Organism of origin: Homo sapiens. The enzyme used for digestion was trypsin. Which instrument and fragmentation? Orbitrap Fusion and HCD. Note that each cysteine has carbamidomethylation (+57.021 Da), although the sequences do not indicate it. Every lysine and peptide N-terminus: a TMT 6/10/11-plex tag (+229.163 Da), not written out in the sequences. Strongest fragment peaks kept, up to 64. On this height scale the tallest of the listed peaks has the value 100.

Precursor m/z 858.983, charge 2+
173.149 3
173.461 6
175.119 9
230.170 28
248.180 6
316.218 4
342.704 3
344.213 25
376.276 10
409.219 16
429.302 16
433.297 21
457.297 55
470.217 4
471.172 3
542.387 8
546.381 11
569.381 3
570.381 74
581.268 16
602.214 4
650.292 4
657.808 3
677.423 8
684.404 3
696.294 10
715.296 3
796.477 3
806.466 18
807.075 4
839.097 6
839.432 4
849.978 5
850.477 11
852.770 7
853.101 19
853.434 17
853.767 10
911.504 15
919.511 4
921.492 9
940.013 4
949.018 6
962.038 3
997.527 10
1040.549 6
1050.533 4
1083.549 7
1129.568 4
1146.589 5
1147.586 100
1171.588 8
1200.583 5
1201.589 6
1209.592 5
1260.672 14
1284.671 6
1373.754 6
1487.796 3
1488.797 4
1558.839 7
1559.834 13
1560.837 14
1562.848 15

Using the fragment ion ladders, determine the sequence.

The precursor ion (m/z 858.983, charge 2+) has a neutral mass of 1715.951 Da.

With water plus a proton (19.018) as the starting point, the y ladder from the C-terminus reads:
y1 376.276: +357.258 = K(+229.16)
y2 433.297: +57.021 = G
y3 546.381: +113.084 = L/I
y4 677.423: +131.042 = M
y5 806.466: +129.043 = E
y6 921.492: +115.026 = D
y7 1050.533: +129.041 = E
y8 1147.586: +97.053 = P
y9 1260.672: +113.086 = L/I
y10 1373.754: +113.082 = L/I
Intact peptide (MH+) less the final y ion: 343.20 = N with the terminal +229.16

b ladder from the N-terminus, baseline proton = 1.007:
b1 344.213: +343.206 = N with the terminal +229.16
b2 457.297: +113.084 = L/I
b3 570.381: +113.084 = L/I
b5 796.477: +226.096 = a gap, perhaps E + P
b6 911.504: +115.027 = D
b7 1040.549: +129.045 = E
b8 1171.588: +131.039 = M
b9 1284.671: +113.083 = L/I
Last b -> MH+ - H2O (whole peptide): 414.28 = a gap, perhaps G + K(+229.16)

Answer: the peptide is NLLPEDEMIGK, with calculated mass 1715.953 Da. The masses do not tell L from I, so that choice is not read from the ladders.

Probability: 99%
Peak assignments: whole tag at 230.170, a(1) at 316.218, b(1) at 344.213, y(1) at 376.276, a(2) at 429.302, y(2) at 433.297, b(2) at 457.297, int. PEDE at 471.172, a(3) at 542.387, y(3) at 546.381, b(3) at 570.381, int. PEDEM at 602.214, y(4) at 677.423, int. PEDEMI at 715.296, b(5) at 796.477, y(5) at 806.466, precursor-H2O++ at 849.978, precursor-NH3++ at 850.477, b(6) at 911.504, y(6) at 921.492, b(7) at 1040.549, y(7) at 1050.533, y(8)-H2O at 1129.568, y(8) at 1147.586, b(8) at 1171.588, y(9) at 1260.672, b(9) at 1284.671, y(10) at 1373.754